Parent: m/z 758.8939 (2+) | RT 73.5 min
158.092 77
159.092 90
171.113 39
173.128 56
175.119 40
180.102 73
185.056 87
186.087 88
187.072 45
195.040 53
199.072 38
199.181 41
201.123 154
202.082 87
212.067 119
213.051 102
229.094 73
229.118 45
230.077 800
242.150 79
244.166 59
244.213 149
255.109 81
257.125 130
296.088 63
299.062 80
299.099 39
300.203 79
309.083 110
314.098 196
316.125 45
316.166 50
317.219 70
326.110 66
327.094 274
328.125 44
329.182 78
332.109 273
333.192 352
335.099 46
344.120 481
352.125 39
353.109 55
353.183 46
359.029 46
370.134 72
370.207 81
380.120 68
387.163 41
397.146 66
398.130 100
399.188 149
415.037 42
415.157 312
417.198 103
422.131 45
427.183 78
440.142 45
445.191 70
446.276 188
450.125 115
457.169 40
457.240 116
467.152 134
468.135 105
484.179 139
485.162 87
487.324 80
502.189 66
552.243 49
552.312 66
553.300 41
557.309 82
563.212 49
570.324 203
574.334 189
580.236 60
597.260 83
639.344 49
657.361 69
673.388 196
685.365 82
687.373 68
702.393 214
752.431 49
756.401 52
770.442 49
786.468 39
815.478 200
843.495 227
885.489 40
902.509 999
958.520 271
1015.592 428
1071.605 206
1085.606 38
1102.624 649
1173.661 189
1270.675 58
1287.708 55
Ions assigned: internal NA-CO at 158.092, immonium W at 159.092, internal SI-CO at 173.128, internal NA at 186.087, internal SI at 201.123, a2 at 202.082, b2-H2O at 212.067, b2-NH3 at 213.051, internal NN at 229.094, b2 at 230.077, internal LQ at 242.150, internal QQ at 257.125, a3 at 316.125, y2-NH3 at 316.166, b3-H2O at 326.110, b3-NH3 at 327.094, internal SLQ at 329.182, y2 at 333.192, b3 at 344.120, internal LQQ at 370.207, a4 at 387.163, b4-H2O at 397.146, b4-NH3 at 398.130, b4 at 415.157, y3 at 446.276, internal SLQQ at 457.240, b5-H2O at 484.179, b5-NH3 at 485.162, b5 at 502.189, y4-NH3 at 557.309, y4 at 574.334, b6-H2O at 597.260, y5-NH3 at 685.365, y5 at 702.393, y6 at 815.478, y7-NH3 at 885.489, y7 at 902.509, y8 at 1015.592, y9-NH3 at 1085.606, y9 at 1102.624, y10 at 1173.661, y11-NH3 at 1270.675, y11 at 1287.708
Candidates: {"DNNASISLQQLWK": "almost certain, 99%"}
PTMs: none
Intensity explained: 62%
Cleavages seen: 10 of 12
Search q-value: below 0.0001
Order not fixed by the main ion series: D1-N2, W12-K13

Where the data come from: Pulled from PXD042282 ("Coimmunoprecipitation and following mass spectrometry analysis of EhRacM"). The origin of the sample is Entamoeba histolytica HM-1:IMSS. The proteins underwent trypsin digestion. Analysis was carried out on Orbitrap Fusion Lumos.